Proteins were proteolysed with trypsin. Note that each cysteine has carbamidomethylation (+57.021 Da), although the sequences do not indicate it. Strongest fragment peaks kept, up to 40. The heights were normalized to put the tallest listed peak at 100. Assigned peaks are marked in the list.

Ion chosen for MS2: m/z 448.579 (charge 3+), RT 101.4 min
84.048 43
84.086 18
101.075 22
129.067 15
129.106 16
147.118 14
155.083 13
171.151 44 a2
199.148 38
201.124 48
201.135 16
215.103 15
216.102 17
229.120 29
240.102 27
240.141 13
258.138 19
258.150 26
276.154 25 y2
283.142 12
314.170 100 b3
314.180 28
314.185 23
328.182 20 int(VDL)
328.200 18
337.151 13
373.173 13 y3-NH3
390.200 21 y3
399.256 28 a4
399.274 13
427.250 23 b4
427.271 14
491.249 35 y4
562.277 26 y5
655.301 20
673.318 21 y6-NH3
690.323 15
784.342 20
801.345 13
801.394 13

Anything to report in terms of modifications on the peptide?
No, none.

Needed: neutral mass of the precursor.
1342.715 Da, from (m/z − 1.00728) × 3.

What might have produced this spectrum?
VVDLVQQATNEK, firm, 99%

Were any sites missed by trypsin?
No missed cleavages.

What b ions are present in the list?
b3 and b4.